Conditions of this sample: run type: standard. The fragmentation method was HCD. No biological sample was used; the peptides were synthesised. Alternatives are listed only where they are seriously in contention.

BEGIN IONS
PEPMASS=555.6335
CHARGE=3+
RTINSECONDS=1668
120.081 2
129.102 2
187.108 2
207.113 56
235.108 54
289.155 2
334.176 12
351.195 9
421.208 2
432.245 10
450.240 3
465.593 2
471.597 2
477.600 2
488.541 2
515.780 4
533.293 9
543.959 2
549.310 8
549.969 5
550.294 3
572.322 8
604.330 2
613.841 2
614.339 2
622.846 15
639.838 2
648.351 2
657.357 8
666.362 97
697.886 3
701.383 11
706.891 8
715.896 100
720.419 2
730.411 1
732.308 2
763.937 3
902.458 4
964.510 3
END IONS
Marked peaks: 432.245 is y4 | 533.293 is y5 | 604.330 is y6 | 701.383 is y7 | 351.195 is y7++ | 902.458 is y9 | 515.780 is y10++ | 572.322 is y11++ | 622.846 is y12++ | 666.362 is y13++ | 715.896 is y14++ | 477.600 is y14+++ | 235.108 is b2 | 334.176 is b3 | 421.208 is b4 | 964.510 is b9 | 129.102 is y1-H2O | 613.841 is y12-H2O++ | 657.357 is y13-H2O++ | 706.891 is y14-H2O++ | 207.113 is a2 | 187.108 is int VS | 120.081 is imm. F | 614.339 is y12-H2O++ isotope
Shortlist:
  SFVSTLKSNPATPTSK [confident]
Modifications: none
Elemental formula: C73H121N19O25
Precursor error: +0.3 ppm
Precursor neutral mass: 1663.879 Da
Order taken from the database: S1-F2, S8-N9, P13-K16